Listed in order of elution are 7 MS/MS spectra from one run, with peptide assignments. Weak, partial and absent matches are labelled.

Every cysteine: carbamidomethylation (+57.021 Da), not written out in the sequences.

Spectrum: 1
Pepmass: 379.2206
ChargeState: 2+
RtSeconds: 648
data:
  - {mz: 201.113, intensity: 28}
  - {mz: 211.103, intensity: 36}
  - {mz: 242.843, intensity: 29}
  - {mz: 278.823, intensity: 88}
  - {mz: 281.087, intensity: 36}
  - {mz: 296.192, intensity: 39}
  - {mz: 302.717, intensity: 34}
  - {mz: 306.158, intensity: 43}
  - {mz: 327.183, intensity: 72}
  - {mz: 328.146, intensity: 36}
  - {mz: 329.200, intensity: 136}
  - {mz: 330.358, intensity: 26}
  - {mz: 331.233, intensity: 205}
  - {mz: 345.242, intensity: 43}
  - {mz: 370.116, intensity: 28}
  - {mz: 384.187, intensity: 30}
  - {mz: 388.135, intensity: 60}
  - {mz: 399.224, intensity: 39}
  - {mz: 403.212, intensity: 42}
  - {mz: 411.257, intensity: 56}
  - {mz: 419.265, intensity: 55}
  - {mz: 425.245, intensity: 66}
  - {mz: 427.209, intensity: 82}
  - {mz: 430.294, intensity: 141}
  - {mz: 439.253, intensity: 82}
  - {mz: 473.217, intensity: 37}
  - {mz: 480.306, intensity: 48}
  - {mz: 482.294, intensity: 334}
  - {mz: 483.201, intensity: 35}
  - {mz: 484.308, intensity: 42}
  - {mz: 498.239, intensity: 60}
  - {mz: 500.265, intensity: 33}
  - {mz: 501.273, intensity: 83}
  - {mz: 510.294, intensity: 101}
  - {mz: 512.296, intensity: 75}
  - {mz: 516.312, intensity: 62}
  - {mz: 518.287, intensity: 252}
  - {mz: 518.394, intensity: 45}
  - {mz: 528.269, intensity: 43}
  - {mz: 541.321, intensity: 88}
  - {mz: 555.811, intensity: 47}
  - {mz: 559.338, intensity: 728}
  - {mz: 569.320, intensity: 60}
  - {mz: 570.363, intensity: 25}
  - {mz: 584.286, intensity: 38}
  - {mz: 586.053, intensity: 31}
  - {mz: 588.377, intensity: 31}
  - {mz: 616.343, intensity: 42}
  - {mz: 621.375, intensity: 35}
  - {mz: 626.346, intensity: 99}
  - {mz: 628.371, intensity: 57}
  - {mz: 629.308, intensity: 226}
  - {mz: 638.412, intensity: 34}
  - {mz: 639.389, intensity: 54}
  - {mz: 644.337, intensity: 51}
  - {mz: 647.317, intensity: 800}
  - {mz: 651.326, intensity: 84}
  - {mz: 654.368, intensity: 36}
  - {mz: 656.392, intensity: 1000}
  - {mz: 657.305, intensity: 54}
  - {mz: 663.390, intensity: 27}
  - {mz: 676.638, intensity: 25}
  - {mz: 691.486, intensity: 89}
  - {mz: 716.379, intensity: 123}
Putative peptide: TPEVLAK (confidence 0.60) or something unlisted (confidence 0.40)
Neutral mass: 756.427 Da
Ions assigned: y3 +LAK 331.233, y4 +V 430.294, y5 +E 559.338, y6 +P 656.392, b3 +TPE 328.146, b4 +V 427.209, y5-H2O 541.321, internal-PEVL 439.253

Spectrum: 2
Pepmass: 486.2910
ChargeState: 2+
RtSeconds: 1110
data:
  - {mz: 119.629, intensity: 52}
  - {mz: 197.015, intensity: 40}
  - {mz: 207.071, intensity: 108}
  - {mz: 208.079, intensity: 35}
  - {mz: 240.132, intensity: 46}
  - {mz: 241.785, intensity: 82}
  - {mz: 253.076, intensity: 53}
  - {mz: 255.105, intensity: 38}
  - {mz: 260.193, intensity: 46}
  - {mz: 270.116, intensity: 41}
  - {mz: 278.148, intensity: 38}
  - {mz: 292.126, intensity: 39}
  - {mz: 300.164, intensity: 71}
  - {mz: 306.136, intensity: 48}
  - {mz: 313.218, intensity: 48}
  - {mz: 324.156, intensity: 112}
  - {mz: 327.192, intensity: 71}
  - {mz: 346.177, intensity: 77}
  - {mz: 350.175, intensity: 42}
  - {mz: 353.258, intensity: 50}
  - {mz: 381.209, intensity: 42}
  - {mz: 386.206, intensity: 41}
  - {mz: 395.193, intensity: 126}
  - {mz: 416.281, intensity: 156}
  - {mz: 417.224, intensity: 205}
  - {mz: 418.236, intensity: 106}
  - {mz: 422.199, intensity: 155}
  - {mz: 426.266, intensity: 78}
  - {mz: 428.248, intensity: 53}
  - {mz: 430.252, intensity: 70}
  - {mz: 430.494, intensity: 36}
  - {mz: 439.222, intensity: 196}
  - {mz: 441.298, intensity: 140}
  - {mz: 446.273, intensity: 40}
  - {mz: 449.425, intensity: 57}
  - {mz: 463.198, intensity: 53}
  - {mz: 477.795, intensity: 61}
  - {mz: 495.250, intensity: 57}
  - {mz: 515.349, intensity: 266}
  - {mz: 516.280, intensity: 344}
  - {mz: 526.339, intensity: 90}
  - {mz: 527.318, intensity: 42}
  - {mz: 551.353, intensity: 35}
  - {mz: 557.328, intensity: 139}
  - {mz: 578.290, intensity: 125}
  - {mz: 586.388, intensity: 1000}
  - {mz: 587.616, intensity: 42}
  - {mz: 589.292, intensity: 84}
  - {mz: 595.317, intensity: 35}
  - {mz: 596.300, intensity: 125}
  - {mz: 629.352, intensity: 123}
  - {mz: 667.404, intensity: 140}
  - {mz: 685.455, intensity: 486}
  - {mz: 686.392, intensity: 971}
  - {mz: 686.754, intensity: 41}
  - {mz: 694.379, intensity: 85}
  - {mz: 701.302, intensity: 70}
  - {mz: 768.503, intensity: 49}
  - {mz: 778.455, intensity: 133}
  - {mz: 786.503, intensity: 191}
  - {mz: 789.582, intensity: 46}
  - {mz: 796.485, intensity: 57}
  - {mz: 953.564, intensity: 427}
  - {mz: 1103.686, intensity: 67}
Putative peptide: no confident match
Neutral mass: 970.567 Da

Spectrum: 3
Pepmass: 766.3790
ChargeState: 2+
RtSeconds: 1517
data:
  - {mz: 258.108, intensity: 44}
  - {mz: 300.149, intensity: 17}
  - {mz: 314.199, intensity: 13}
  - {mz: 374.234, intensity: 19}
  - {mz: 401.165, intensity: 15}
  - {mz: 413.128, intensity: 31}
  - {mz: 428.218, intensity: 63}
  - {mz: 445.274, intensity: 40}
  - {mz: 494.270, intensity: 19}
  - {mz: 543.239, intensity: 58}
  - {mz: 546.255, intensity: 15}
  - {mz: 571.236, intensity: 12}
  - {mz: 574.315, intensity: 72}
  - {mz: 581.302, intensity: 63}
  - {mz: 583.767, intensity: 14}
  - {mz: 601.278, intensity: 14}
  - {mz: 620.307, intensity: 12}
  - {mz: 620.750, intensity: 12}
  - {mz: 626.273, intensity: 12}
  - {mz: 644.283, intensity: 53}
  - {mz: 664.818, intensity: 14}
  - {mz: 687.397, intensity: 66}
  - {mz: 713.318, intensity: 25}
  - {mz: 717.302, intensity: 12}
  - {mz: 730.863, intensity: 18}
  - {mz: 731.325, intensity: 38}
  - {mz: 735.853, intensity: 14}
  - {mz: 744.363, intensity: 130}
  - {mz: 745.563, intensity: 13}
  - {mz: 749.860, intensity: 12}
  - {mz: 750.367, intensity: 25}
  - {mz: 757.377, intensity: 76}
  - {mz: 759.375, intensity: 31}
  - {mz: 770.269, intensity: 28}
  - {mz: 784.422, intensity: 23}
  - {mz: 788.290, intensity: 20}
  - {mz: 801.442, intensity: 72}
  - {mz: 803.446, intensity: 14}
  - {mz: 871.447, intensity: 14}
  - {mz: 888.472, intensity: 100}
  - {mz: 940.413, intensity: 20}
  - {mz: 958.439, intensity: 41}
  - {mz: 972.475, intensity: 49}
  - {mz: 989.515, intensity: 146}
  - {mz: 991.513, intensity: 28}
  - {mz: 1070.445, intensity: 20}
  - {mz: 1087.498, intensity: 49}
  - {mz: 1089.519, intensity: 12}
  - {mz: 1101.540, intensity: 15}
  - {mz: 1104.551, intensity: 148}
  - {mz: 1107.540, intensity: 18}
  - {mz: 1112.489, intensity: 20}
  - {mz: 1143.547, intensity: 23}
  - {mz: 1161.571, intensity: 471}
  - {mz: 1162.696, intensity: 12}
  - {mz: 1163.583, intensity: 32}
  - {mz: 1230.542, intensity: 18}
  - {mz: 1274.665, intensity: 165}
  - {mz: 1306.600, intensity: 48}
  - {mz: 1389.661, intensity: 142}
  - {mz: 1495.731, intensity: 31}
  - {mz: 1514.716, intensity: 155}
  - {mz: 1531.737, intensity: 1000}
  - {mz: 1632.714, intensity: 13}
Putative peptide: not identified
Neutral mass: 1530.743 Da

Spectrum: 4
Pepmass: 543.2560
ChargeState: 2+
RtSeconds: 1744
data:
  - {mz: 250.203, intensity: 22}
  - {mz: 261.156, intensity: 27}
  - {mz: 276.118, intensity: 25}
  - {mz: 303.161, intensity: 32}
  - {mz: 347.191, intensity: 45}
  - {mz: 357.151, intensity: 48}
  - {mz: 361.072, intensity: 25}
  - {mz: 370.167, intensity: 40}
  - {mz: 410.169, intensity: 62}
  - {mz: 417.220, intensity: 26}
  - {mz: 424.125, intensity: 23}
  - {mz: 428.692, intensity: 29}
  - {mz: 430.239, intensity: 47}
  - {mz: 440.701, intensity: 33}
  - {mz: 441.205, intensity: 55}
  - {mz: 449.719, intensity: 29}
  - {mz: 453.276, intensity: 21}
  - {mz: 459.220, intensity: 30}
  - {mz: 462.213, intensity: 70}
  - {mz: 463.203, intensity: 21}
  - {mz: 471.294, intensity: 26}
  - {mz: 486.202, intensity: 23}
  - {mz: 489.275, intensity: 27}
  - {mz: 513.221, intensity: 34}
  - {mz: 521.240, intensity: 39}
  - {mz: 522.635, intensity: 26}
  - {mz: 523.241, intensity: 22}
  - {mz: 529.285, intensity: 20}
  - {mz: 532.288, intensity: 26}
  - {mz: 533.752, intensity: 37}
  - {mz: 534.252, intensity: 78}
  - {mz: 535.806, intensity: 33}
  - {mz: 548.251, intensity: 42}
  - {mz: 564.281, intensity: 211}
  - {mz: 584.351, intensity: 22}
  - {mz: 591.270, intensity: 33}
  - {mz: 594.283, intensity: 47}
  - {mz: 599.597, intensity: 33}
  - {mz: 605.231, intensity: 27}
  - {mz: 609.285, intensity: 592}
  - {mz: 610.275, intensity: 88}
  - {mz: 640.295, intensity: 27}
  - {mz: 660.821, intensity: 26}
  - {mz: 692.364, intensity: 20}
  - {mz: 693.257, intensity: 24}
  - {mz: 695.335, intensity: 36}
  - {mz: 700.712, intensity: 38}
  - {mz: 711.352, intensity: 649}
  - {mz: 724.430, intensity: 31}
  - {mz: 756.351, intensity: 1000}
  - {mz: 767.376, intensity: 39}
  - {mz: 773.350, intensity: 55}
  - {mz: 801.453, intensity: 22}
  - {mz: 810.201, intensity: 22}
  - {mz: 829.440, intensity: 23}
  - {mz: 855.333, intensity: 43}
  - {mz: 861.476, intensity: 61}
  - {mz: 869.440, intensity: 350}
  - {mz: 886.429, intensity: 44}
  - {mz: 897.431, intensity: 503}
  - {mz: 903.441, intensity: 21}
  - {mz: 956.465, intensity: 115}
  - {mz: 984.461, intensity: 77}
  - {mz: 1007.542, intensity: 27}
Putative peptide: ESLFFDAEK (confidence 0.95)
Mods: none | Precursor error: -9.4 ppm | Bonds covered: 6 of 8 | Source protein: UDENN domain-containing protein (PDIGIT_LOCUS7113, A0A9W4UE64) | Protein's organism: Periconia digitata | Neutral mass: 1084.497 Da
Ions assigned: y3 +AEK 347.191, y4 +D 462.213, y5 +F 609.285, y6 +F 756.351, y7 +L 869.440, y8 +S 956.465, y5-H2O 591.270, y6-NH3++ 370.167, b4-H2O 459.220, precursor-H2O++ 534.252, internal-LF 261.156, internal-FFD 410.169

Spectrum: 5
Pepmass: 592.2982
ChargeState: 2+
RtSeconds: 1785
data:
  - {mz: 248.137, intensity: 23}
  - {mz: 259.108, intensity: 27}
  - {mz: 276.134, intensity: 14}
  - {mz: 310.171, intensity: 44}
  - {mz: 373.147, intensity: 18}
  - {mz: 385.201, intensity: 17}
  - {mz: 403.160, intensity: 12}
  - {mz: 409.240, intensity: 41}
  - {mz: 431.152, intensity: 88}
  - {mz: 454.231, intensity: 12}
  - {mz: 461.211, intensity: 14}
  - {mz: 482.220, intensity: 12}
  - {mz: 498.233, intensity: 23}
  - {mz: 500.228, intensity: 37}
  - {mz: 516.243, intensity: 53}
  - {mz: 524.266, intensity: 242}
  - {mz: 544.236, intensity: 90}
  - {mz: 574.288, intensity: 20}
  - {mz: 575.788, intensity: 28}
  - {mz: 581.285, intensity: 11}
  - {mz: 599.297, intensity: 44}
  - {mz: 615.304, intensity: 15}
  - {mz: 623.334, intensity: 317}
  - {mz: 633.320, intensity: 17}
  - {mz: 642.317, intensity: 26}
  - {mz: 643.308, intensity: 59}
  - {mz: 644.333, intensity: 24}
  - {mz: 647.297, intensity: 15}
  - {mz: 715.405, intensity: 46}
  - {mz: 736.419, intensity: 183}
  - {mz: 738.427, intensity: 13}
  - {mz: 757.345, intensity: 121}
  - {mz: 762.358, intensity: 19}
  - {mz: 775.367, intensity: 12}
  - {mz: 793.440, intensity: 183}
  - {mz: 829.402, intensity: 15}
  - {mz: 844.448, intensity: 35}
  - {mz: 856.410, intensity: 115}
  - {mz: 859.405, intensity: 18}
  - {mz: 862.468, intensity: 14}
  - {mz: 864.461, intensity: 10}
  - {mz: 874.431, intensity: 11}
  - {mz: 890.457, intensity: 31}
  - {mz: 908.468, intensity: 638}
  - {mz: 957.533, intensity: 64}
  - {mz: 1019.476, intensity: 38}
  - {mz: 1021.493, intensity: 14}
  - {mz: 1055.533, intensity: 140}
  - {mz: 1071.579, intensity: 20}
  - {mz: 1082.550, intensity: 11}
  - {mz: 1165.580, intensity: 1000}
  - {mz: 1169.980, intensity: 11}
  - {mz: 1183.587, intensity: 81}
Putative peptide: QVLMMGDVYK (confidence 0.50) or something unlisted (confidence 0.50)
Neutral mass: 1182.582 Da
Ions assigned: y2 +YK 310.171, y3 +V 409.240, y4 +D 524.266, y5 +G 581.285, y9 1055.533, b6-H2O 642.317, b7-H2O 757.345, b8-H2O 856.410, b9-H2O 1019.476

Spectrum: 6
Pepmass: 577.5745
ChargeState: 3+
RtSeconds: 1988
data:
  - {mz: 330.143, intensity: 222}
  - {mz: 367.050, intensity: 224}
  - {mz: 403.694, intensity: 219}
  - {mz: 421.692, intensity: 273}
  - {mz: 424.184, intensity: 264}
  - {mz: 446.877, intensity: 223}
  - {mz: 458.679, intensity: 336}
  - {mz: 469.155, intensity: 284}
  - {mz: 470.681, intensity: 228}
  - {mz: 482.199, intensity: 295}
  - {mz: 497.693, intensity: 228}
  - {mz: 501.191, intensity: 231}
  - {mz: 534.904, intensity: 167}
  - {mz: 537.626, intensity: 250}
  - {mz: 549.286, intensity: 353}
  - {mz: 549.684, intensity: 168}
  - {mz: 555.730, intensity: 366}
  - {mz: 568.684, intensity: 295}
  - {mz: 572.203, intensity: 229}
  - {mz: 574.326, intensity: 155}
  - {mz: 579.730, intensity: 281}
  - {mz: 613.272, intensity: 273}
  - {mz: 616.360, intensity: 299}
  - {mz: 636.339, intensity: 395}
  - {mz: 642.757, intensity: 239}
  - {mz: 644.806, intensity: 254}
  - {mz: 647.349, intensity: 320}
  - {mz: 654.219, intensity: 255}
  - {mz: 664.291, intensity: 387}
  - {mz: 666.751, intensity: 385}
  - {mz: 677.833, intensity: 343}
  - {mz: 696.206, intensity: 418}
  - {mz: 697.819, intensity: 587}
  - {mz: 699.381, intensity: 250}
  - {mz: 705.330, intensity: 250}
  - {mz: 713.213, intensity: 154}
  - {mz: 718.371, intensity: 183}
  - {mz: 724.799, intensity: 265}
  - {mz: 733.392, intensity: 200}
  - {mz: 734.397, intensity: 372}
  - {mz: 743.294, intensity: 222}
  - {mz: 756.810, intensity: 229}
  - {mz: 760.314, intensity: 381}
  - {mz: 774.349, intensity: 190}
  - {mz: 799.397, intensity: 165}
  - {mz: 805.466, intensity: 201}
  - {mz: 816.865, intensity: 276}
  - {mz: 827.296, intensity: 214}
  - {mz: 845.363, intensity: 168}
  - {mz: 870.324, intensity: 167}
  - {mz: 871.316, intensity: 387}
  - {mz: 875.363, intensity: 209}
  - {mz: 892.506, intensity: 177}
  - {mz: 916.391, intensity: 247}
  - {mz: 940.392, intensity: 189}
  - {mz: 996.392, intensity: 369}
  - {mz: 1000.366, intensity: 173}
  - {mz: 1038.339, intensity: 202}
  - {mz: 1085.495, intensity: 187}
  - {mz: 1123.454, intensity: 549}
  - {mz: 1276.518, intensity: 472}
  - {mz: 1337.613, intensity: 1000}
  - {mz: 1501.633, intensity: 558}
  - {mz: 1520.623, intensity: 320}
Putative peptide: not identified
Neutral mass: 1729.702 Da

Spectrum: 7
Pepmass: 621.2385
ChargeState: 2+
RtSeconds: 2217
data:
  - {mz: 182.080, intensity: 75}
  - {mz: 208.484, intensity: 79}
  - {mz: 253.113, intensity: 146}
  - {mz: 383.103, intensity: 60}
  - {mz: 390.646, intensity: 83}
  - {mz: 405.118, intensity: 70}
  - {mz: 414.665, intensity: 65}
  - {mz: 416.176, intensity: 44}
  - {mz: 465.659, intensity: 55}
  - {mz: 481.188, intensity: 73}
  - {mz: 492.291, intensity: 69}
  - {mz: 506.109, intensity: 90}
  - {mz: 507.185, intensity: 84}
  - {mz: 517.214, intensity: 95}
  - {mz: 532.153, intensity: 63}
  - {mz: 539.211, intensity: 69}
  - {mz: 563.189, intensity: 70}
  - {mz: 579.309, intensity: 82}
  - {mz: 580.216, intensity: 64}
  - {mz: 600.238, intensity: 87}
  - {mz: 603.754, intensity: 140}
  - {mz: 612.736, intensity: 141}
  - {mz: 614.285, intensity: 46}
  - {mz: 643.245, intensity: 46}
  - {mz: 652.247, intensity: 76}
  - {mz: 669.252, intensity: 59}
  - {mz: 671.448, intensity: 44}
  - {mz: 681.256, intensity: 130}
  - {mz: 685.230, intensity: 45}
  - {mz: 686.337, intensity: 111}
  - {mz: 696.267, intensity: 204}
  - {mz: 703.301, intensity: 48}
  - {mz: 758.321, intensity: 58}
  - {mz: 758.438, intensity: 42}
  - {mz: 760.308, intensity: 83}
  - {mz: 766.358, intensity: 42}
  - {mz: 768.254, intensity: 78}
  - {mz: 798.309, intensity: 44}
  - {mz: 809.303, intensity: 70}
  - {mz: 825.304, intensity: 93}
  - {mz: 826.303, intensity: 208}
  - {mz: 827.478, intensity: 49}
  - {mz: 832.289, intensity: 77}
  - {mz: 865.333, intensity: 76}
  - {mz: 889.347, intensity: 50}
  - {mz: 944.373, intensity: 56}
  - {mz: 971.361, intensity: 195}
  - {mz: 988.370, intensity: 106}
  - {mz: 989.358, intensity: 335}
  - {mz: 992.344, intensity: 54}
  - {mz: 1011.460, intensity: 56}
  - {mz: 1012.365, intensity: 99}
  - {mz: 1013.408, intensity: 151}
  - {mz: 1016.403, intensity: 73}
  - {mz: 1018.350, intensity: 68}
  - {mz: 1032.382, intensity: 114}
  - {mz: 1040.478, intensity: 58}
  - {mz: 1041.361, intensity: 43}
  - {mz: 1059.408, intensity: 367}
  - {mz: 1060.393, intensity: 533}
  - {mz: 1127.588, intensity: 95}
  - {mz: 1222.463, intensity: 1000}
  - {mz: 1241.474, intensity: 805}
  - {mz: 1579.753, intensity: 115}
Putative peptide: none found
Neutral mass: 1240.462 Da

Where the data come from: Material from Periconia digitata was analysed. Proteomic data were generated to support genome annotation of the fungus Periconia digitata, grown in several liquid media. Mycelium proteins were extracted sequentially with different buffers and analysed by LC-MS/MS. Experimental condition: strain: Y3 (CNCM I-4278); material: mycelium. Proteolysis: trypsin. The mass spectrometer used for acquisition was timsTOF Pro.